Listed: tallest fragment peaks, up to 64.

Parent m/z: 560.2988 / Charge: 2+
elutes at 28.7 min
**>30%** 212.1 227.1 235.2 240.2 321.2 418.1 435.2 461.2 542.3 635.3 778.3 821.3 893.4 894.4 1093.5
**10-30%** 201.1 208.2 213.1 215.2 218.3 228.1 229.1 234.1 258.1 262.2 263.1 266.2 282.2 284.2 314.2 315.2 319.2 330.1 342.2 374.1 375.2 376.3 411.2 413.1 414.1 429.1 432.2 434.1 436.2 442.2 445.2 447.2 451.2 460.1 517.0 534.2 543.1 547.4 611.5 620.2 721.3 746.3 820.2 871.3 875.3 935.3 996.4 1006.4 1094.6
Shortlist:
1) LLDGTGELSSK: 0.99
PTMs: none; Molecular formula: C47H82N12O19; Calculated monoisotopic mass: 1118.5819 Da; Precursor error: +1.0 ppm; Backbone bonds with an ion: 9 of 10; Precursor neutral mass: 1118.583 Da; Order not fixed by the main ion series: S10-K11
Annotation:
mz,ion
234.1,y2+
321.2,y3+
434.1,y4+
282.2,y5++
620.2,y6+
721.3,y7+
778.3,y8+
893.4,y9+
447.2,y9++
1006.4,y10+
227.1,b2+
342.2,b3+
875.3,y9-H2O+
894.4,y9+ isotope

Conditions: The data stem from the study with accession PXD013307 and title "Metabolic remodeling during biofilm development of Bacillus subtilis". Derived from Bacillus subtilis subsp. subtilis NCIB 3610 = ATCC 6051 = DSM 10. Experimental condition: strain: NCIB 3610; material: pellicle biofilm cells; time: 28 h. For digestion, trypsin was used. The peptide ions were fragmented by HCD. The fragment scans are low resolution (about ±0.5 m/z).